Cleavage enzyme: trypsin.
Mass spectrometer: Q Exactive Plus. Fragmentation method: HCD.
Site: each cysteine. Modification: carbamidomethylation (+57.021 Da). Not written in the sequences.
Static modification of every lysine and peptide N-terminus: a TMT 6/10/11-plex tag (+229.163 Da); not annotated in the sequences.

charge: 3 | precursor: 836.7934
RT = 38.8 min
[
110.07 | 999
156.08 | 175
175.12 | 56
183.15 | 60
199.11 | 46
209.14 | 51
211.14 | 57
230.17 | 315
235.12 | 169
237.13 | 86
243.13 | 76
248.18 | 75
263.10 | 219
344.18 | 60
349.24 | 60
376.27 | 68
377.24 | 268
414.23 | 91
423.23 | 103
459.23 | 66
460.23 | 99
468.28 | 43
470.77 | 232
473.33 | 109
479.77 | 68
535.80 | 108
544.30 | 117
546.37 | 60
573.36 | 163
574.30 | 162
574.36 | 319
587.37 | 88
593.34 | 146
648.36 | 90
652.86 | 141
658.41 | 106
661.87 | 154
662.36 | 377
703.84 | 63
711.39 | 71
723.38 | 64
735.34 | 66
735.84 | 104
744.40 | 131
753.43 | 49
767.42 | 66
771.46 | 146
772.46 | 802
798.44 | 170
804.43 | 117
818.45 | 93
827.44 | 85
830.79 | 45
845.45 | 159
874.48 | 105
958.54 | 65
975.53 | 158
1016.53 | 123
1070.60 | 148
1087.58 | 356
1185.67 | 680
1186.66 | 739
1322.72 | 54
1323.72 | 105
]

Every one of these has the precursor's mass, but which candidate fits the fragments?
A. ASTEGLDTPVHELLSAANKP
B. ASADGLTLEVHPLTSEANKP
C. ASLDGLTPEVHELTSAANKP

ASADGLTLEVHPLTSEANKP (B). b and y ions matched in the spectrum: 3 for A, 19 for B and 3 for C.

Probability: 99%
Fragment annotation: immonium H = 110.07, PL-CO internal = 183.15, VH-CO internal = 209.14, PL internal = 211.14, whole tag = 230.17, HP internal = 235.12, VH internal = 237.13, LE internal = 243.13, TLE internal = 344.18, y2 = 473.33, y8-H2O++ = 535.80, b4 = 574.30, y3 = 587.37, y9++ = 593.34, y10-H2O++ = 652.86, y4 = 658.41, y10++ = 661.87, b11++ = 662.36, y11++ = 711.39, b6 = 744.40, b13++ = 767.42, b7-H2O = 827.44, precursor-H2O+++ = 830.79, b7 = 845.45, y6 = 874.48, b8 = 958.54, y7 = 975.53, y8-H2O = 1070.60, b9 = 1087.58, y9 = 1185.67, b10 = 1186.66, y10 = 1322.72, b11 = 1323.72